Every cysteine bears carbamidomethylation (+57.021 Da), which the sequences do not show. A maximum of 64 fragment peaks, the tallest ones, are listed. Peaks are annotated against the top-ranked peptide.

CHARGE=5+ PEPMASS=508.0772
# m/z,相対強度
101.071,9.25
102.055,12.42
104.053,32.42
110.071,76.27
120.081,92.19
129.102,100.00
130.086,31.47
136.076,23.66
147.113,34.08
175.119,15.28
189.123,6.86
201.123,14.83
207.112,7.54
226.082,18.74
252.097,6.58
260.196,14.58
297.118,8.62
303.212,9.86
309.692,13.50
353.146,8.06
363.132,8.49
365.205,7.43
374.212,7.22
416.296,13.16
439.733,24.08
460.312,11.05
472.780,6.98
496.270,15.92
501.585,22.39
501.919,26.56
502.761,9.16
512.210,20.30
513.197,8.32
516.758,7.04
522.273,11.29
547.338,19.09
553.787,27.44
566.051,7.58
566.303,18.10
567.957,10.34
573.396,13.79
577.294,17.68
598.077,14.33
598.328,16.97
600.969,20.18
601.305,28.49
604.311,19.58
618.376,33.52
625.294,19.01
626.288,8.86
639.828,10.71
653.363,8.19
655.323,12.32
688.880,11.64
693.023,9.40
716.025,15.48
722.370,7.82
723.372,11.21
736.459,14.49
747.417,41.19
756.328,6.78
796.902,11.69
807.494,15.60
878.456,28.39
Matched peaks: 147.113 (y1); 260.196 (y2); 460.312 (y4); 573.396 (y5); 736.459 (y6); 807.494 (y7); 472.780 (y8²⁺); 653.363 (y11²⁺); 688.880 (y12²⁺); 516.758 (b8²⁺); 723.372 (b12²⁺); 796.902 (b13²⁺); 577.294 (b14³⁺); 600.969 (b15³⁺); 655.323 (b16³⁺); 693.023 (b17³⁺); 129.102 (y1-H2O); 130.086 (y1-NH3); 102.055 (imm(E)); 110.071 (imm(H)); 120.081 (imm(F)); 136.076 (imm(Y)); 601.305 (b15³⁺ 13C)
Peptide: FKEREENVKADVFHAYLSLLK
Estimated confidence: confident
Other possibilities: none close
Formula: C117H182N30O33
Theoretical neutral mass: 2535.3486 Da
Mass error: +0.4 ppm
Share of listed intensity explained: 48%
Source protein: Cullin-associated NEDD8-dissociated protein 1 (CAND1, Q86VP6)
Residues: 383-403
Taxon: Homo sapiens
Precursor neutral mass: 2535.350 Da
Residues the ladder does not order: F1-V8, D11-V12, S18-L19

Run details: Organism(s): Homo sapiens. Sample details: material: ejaculated spermatozoa. The sample was digested using trypsin. Fragmentation type: HCD.